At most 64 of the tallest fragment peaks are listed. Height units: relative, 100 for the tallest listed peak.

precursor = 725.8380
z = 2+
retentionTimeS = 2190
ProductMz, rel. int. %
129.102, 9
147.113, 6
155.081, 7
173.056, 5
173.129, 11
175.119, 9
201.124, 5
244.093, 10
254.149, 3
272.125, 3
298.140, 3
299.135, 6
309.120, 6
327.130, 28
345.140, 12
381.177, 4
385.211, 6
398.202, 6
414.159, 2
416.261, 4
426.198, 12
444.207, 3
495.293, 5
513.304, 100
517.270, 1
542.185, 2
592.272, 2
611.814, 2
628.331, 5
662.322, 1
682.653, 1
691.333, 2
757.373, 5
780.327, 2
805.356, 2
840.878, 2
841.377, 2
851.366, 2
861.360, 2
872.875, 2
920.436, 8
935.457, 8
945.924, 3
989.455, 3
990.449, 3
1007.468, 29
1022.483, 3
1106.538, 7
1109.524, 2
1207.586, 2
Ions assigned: 147.113 -> y1 +K | 513.304 -> y5 | 628.331 -> y6 +D | 757.373 -> y7 +E | 920.436 -> y8 +Y | 1007.468 -> y9 +S | 1106.538 -> y10 +V | 1207.586 -> y11 +T | 173.056 -> b2 +GD | 244.093 -> b3 +A | 345.140 -> b4 +T | 444.207 -> b5 +V | 129.102 -> y1-H2O | 201.124 -> y2-NH3 | 495.293 -> y5-H2O | 989.455 -> y9-H2O | 990.449 -> y9-NH3 | 327.130 -> b4-H2O | 426.198 -> b5-H2O
Best candidate: GDATVSYEDPPTAK (prob. 99%)
Calculated mass: 1449.6624 Da | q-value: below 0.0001 | Species: Mus musculus | Observed mass: 1449.661 Da | Residues whose order the peaks leave open: G1-D2, P10-A13

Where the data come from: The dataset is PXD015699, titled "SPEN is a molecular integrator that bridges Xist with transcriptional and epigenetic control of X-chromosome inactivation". Material from Mus musculus was analysed. Conditions of this sample: material: nuclear extract; extract: GFP-trap immunoprecipitate. The peptides come from proteins digested with trypsin. Fragmentation by HCD; spectra measured on Q Exactive HF-X.